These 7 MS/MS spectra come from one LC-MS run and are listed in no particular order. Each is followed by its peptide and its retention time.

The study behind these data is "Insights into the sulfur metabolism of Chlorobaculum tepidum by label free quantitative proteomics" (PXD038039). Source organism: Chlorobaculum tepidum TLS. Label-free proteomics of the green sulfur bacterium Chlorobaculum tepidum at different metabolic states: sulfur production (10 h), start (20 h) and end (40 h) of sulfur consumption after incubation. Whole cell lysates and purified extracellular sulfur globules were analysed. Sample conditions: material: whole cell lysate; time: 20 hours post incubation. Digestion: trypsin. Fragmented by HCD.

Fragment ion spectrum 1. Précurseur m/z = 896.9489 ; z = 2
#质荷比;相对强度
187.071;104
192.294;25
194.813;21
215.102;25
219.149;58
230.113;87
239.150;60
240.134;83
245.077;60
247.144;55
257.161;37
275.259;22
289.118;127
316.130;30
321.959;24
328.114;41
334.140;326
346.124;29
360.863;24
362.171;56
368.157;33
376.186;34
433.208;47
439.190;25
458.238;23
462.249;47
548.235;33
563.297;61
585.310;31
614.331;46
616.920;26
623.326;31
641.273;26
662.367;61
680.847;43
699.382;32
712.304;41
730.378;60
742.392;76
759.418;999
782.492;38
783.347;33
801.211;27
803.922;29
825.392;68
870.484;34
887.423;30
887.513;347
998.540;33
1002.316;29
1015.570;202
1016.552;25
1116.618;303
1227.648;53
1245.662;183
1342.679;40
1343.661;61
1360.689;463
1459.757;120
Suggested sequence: DAFVDETQKPVTGMVR [near certain, 99%]
Fragment ions: 187.07 (b2), 215.10 (internal VD), 219.15 (internal FV-28), 230.11 (internal TQ), 245.08 (internal DE), 247.14 (internal FV), 257.16 (y2-17), 316.13 (b3-18), 328.11 (internal DET-18), 334.14 (b3), 346.12 (internal DET), 362.17 (internal FVD), 433.21 (b4), 462.25 (y4), 548.24 (b5), 563.30 (y5), 585.31 (internal PVTGMV), 614.33 (y11-18(2+)), 662.37 (y6), 680.85 (y12(2+)), 730.38 (y13(2+)), 742.39 (y7-17), 759.42 (y7), 803.92 (y14(2+)), 870.48 (y8-17), 887.51 (y8), 998.54 (y9-17), 1015.57 (y9), 1116.62 (y10), 1227.65 (y11-18), 1245.66 (y11), 1342.68 (y12-18), 1343.66 (y12-17), 1360.69 (y12), 1459.76 (y13)
Eluted at 117.0 min

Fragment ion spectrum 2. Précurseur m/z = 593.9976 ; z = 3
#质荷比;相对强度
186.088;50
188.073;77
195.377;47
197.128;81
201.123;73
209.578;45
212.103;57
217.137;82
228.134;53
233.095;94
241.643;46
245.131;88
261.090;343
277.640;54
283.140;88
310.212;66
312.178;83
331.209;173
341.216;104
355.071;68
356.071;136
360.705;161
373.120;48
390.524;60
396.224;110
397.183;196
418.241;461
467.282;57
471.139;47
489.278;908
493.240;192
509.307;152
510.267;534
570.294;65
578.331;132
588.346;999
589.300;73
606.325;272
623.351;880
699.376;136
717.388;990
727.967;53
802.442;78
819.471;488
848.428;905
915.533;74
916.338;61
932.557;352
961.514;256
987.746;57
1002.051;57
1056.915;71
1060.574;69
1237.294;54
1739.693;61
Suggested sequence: NPANLLPVIMEVASGVR [near certain, 99%]
Fragment ions: 186.09 (internal AN), 197.13 (internal PV), 212.10 (b2), 217.14 (internal IM-28), 228.13 (internal NL), 233.10 (internal ME-28), 245.13 (internal IM), 261.09 (internal ME), 283.14 (b3), 310.21 (internal LPV), 331.21 (y3), 341.22 (internal NLL), 396.22 (internal PANL), 397.18 (b4), 418.24 (y4), 489.28 (y5), 493.24 (b5-17), 509.31 (internal PANLL), 510.27 (b5), 570.29 (internal PVIME), 588.35 (y6), 606.33 (b6-17), 623.35 (b6), 699.38 (y7-18), 717.39 (y7), 802.44 (b8-17), 819.47 (b8), 848.43 (y8), 915.53 (b9-17), 932.56 (b9), 961.51 (y9), 1060.57 (y10)
Eluted at 185.6 min

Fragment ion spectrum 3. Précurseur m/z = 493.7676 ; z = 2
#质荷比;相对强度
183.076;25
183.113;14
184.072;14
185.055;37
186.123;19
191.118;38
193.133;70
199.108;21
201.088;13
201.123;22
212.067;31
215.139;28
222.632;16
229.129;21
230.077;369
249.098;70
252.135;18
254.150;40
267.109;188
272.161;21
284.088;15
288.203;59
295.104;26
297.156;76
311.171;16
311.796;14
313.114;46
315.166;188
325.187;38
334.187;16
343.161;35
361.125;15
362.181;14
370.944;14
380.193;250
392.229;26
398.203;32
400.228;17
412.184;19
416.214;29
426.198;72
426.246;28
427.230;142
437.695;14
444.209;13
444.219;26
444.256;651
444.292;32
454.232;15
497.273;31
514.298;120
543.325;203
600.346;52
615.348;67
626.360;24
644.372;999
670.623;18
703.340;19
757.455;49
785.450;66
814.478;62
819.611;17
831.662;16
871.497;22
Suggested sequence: N[Deamidated]GGITVPTAR [near certain, 99%]
Fragment ions: 183.11 (internal TV-18), 199.11 (internal PT), 201.12 (internal TV), 212.07 (b3-18), 215.14 (internal IT), 229.13 (y2-17), 230.08 (b3), 254.15 (internal GIT-18), 272.16 (internal GIT), 315.17 (a4), 343.16 (b4), 416.21 (a5), 426.20 (b5-18), 426.25 (y4-18), 427.23 (y4-17), 444.21 (b5), 444.26 (y4), 543.33 (y5), 626.36 (y6-18), 644.37 (y6), 757.46 (y7), 814.48 (y8), 871.50 (y9)
Eluted at 74.4 min

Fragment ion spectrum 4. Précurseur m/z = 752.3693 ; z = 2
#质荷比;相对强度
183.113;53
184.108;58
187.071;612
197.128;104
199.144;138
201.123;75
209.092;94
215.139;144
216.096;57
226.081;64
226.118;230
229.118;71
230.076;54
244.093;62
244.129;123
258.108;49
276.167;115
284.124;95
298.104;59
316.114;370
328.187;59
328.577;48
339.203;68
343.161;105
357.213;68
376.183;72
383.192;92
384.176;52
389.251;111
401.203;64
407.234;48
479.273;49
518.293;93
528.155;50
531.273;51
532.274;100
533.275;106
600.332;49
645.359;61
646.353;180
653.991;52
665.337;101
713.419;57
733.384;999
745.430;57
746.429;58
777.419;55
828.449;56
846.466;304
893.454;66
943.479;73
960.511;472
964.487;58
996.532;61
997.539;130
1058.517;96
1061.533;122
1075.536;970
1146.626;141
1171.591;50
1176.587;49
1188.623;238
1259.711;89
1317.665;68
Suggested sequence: GEEIN[Deamidated]NLSQELTR [near certain, 99%]
Fragment ions: 183.11 (internal LS-18), 187.07 (b2), 197.13 (internal LT-18), 201.12 (internal LS), 215.14 (internal LT), 216.10 (internal SQ), 229.12 (internal IN[Deamidated]), 230.08 (internal N[Deamidated]N), 258.11 (internal QE), 276.17 (y2), 298.10 (b3-18), 316.11 (b3), 343.16 (internal IN[Deamidated]N), 389.25 (y3), 518.29 (y4), 646.35 (y5), 733.38 (y6), 846.47 (y7), 943.48 (y8-17), 960.51 (y8), 1058.52 (y9-17), 1075.54 (y9), 1171.59 (y10-17), 1188.62 (y10), 1317.67 (y11)
Eluted at 104.5 min

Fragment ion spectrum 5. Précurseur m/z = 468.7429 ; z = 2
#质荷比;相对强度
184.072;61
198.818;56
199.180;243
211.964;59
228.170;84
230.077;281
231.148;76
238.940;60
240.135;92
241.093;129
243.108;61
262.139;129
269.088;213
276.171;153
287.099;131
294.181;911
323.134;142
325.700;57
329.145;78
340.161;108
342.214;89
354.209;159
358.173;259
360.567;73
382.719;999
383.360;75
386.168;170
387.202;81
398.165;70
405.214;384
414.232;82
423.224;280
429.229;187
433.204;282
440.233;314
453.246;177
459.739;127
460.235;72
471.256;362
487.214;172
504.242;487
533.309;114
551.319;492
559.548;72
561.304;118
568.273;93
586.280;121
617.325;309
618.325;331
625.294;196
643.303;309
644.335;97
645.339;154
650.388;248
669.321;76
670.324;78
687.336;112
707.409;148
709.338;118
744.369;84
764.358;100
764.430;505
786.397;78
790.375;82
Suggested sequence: GDGGVKEFK [near certain, 99%]
Fragment ions: 228.17 (internal VK), 230.08 (b3), 269.09 (b4-18), 276.17 (y2-18), 287.10 (b4), 294.18 (y2), 325.70 (y5(2+)), 329.15 (internal DGGV), 342.21 (internal GGVK), 354.21 (y6(2+)), 358.17 (a5), 382.72 (y7(2+)), 386.17 (b5), 405.21 (y3-18), 414.23 (internal GVKE), 423.22 (y3), 440.23 (y8(2+)), 459.74 (parent-18(2+)), 460.24 (parent-17(2+)), 533.31 (y4-18), 551.32 (y4), 625.29 (b7-18), 643.30 (b7), 650.39 (y5), 707.41 (y6), 764.43 (y7), 790.38 (b8)
Eluted at 57.3 min

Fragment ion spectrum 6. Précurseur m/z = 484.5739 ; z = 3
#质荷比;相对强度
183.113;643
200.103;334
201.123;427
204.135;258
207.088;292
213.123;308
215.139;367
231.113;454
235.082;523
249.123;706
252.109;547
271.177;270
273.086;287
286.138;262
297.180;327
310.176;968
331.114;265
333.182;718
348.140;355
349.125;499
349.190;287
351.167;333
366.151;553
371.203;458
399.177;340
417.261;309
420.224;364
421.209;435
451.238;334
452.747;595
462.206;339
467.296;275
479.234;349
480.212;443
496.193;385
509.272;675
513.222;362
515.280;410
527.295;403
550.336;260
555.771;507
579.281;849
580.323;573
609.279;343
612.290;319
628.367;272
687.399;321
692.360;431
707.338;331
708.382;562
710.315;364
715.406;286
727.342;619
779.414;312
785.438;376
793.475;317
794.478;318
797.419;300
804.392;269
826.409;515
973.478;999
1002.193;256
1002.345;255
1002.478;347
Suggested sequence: LNNHFVW[Dioxidation]AQYK [very likely, 90%]
Fragment ions: 310.18 (y2), 366.15 (internal NNH), 399.18 (internal NHF), 420.22 (y3-18), 421.21 (y3-17), 451.24 (a4), 462.21 (b4-17), 479.23 (b4), 509.27 (y4), 513.22 (internal NNHF), 555.77 (y8(2+)), 609.28 (b5-17), 710.32 (y5-17), 727.34 (y5), 826.41 (y6), 973.48 (y7)
Eluted at 91.1 min

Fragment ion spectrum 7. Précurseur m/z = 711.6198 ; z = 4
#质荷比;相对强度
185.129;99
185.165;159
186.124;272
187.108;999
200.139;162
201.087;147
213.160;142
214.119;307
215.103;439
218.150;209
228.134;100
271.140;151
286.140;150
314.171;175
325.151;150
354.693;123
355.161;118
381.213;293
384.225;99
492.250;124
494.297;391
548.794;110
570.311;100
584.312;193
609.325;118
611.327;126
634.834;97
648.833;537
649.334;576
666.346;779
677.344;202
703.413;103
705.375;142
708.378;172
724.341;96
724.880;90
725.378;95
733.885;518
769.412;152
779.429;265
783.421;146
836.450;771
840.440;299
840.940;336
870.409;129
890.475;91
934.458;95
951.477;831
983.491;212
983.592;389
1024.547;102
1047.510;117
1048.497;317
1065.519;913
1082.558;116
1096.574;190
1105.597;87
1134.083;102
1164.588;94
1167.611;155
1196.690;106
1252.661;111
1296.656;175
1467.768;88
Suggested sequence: DVFDKHGALLAELGVNVNN[Deamidated]GLGDLYAK [near certain, 98%]
Fragment ions: 185.13 (internal AL), 186.12 (internal VN-28), 187.11 (a2), 200.14 (y2-18), 201.09 (internal AE), 214.12 (internal VN), 215.10 (b2), 218.15 (y2), 228.13 (internal GLG), 271.14 (internal GVN), 286.14 (internal N[Deamidated]GL), 314.17 (internal LAE), 381.21 (y3), 384.23 (internal LGVN), 492.25 (b9(2+)), 494.30 (y4), 548.79 (b10(2+)), 584.31 (b11(2+)), 609.33 (y5), 648.83 (b12(2+)), 649.33 (b12(2+) M+1), 666.35 (y6), 705.38 (b13(2+)), 724.34 (b6-18), 724.88 (b14-18(2+)), 725.38 (b14-17(2+)), 733.89 (b14(2+)), 779.43 (y7), 783.42 (b15(2+)), 836.45 (y8), 840.44 (b16(2+)), 840.94 (b16(2+) M+1), 870.41 (b8), 934.46 (y9-17), 951.48 (y9), 983.49 (b9), 1047.51 (y10-18), 1048.50 (y10-17), 1065.52 (y10), 1096.57 (b10), 1164.59 (y11), 1167.61 (b11), 1296.66 (b12)
Eluted at 175.4 min